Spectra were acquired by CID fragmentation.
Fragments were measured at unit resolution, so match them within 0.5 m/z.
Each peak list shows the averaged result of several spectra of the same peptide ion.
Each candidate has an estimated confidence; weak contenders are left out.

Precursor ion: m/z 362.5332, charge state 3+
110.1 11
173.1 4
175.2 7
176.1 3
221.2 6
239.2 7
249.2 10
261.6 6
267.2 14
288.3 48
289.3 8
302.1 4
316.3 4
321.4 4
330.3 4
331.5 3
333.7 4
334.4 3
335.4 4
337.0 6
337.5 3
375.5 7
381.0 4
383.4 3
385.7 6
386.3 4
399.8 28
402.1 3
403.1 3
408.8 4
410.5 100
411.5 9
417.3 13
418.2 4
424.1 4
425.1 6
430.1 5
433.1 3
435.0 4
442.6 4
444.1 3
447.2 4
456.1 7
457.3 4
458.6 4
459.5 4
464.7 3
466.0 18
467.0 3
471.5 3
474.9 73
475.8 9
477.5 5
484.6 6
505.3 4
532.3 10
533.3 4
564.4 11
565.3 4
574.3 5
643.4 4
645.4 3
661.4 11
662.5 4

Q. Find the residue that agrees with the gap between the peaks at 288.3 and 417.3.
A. Gap 129.0: glutamate (E), residue mass 129.0.

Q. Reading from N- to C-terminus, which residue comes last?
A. Arginine, symbol R.

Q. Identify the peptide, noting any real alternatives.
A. HEVRFELR
Confidence in the match: 99%
Runners-up: n/a

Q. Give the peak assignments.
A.
  410.5 y(6)^2
  474.9 y(7)^2
  288.3 y(2)
  399.8 b(6)^2
  466.0 y(7)-H2O^2
  267.2 b(2)
  417.3 y(3)
  564.4 y(4)
  110.1 imm(H)
  249.2 b(2)-H2O
  239.2 a(2)
  175.2 y(1)
  418.2 y(3)+i
  565.3 y(4)+i

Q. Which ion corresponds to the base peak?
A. The peak at m/z 410.5 is y(6)^2: the last 6 residues (VRFELR), charge 2+.

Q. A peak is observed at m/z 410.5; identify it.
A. For m/z 410.5, the assignment is y(6)^2: the last 6 residues (VRFELR), charge 2+.

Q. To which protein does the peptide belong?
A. Inosine-5'-monophosphate dehydrogenase (gua1, O14344), residues 496 to 503.

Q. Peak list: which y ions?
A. y1, y2, y3, y4, y6 and y7.